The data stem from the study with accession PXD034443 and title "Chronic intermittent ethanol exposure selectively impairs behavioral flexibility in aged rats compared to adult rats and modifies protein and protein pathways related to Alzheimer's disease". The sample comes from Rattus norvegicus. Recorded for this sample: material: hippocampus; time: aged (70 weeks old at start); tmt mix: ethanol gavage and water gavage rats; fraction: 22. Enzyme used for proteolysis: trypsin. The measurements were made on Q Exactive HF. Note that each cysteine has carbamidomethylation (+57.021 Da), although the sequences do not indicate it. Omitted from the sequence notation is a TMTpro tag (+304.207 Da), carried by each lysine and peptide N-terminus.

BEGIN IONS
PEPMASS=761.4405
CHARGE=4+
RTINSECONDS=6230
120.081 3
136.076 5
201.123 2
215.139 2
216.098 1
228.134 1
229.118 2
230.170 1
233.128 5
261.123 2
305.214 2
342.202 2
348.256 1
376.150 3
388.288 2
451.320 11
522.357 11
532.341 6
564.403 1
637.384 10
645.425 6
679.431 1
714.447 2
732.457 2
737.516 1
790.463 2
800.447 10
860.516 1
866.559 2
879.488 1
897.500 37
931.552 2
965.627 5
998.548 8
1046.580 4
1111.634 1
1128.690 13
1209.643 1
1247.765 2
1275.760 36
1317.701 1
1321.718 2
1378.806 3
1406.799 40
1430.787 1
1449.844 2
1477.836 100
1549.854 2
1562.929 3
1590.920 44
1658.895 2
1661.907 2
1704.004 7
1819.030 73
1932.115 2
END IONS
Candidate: KEVYFMAIIDILTPYDAK
Certainty: 99%
Modifications: only the fixed ones
Formula: C125[13C]21H231N23[15N]6O37S
Calculated monoisotopic mass: 3041.7333 Da
Precursor mass error: -0.1 ppm
Intensity explained: 91%
Observed mass: 3041.733 Da
Order taken from the database: none
Peak annotations: 1477.836: b7; 1819.030: b10; 1590.920: b8; 1406.799: b6; 897.500: y5; 1275.760: b5; 1128.690: b4; 451.320: y1; 522.357: y2; 637.384: y3; 800.447: y4; 998.548: y6; 1704.004: b9; 136.076: Y immonium; 233.128: internal-PY-CO; 965.627: b3; 120.081: F immonium; 376.150: internal-PYD; 1562.929: a8; 1378.806: a6; 1449.844: a7; 342.202: internal-IID; 1247.765: a5; 261.123: internal-PY; 305.214: cleaved tag; 215.139: internal-LT; 866.559: b2; 201.123: internal-EV-CO; 229.118: internal-EV; 1932.115: b11; 879.488: y5-H2O; 737.516: b1; 1111.634: y7